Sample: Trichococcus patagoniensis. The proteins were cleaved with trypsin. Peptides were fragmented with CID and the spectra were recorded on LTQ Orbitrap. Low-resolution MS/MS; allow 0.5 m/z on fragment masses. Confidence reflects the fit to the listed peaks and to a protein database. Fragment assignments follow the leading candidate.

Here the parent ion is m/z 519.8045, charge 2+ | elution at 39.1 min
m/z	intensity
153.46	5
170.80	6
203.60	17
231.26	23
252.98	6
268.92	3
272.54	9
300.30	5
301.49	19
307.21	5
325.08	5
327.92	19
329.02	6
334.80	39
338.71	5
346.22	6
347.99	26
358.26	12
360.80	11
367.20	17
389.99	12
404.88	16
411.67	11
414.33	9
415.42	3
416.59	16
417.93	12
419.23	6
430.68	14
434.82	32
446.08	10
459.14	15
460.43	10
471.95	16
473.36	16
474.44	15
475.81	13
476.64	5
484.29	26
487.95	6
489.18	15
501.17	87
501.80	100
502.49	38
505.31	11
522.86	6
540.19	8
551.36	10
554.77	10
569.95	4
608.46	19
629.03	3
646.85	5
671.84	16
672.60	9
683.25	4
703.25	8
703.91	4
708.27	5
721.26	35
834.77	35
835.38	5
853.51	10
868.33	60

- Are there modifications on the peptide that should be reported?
  No, nothing to report.

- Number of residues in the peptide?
  A total of 9 residues.

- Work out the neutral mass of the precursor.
  Neutral mass: 1037.594 Da; formula: (m/z − 1.00728) × 2.

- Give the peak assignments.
  y3 at 367.20 | y5 at 608.46 | y6 at 721.26 | y7 at 868.33 | y7++ at 434.82 | b7 at 835.38 | b3-H2O at 300.30

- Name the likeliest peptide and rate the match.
  GIFIQLYGK
Confidence in the match: good, 95%
Other candidates: nothing close

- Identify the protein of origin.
  ATP phosphoribosyltransferase regulatory subunit (C8U37_12037, A0A2T5IDA1), residues 239 to 247.

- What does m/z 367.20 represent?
  m/z 367.20 is labelled y3, which refers to the last 3 residues (YGK), charge 1+.

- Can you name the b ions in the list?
  b7.